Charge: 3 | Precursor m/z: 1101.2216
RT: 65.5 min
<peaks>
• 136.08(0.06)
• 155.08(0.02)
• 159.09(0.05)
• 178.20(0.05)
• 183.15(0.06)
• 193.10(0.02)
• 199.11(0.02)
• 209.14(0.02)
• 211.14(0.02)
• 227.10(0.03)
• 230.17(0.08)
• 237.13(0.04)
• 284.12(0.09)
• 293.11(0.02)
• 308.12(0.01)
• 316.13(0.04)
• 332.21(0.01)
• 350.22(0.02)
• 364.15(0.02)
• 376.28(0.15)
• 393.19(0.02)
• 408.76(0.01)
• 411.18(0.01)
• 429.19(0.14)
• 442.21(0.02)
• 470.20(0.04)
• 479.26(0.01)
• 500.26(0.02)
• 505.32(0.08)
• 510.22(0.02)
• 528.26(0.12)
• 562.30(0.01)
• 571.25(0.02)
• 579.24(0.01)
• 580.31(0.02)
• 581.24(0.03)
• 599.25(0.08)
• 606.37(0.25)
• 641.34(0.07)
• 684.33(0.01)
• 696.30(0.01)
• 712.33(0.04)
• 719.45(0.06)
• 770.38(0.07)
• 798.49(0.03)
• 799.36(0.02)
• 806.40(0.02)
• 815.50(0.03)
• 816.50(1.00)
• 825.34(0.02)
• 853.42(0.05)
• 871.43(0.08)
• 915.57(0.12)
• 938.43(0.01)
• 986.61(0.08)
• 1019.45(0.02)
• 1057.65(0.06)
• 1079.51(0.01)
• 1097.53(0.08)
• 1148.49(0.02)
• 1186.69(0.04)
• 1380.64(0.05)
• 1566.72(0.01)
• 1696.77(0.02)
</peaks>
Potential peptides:
- YQHVIETPEPGEWELSGYEAAVPITEK[+229.1629]: 0.99
Theoretical neutral mass: 3300.6393 Da | Error: +1.1 ppm | Cleavages seen: 17 of 26 | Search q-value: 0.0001 | Source protein: Glucokinase regulatory protein (Gckr, Q91X44) | Residues: 7-33 | Species: Mus musculus | Order taken from the database: Y1-H3, P8-E9, P10-E12, E14-Y18
Peak labels: 136.08 immonium Y, 155.08 int. PG, 159.09 immonium W, 183.15 int. PI-CO, 199.11 int. TP, 209.14 int. HV-CO, 211.14 int. PI, 227.10 int. PE, 230.17 whole tag, 237.13 int. HV, 284.12 int. EPG, 293.11 int. YE, 308.12 int. SGY, 316.13 int. EW, 350.22 int. HVI, 364.15 int. YEA, 376.28 y1, 408.76 y5++, 411.18 b3-H2O, 429.19 b3, 470.20 int. PGEW, 479.26 int. HVIE, 500.26 a4, 505.32 y2, 510.22 int. PEPGE, 528.26 b4, 599.25 int. PGEWE, 606.37 y3, 641.34 b5, 696.30 int. PEPGEW, 712.33 int. PGEWEL, 719.45 y4, 770.38 b6, 798.49 y5-H2O, 816.50 y5, 853.42 b7-H2O, 871.43 b7, 915.57 y6, 986.61 y7, 1057.65 y8, 1079.51 b9-H2O, 1097.53 b9, 1186.69 y9, 1380.64 b12, 1566.72 b13

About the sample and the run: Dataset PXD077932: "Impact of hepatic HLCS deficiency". Species: Mus musculus. Sample conditions: run type: fraction series; material: liver; genotype: Hlcs floxed; time: 24 h fasted; tmt mix: eGFP-injected control and iCre-injected Hlcs liver knockout; fraction: 18. Proteolysis: trypsin. The instrument was Orbitrap Fusion Lumos, and the fragmentation method was HCD.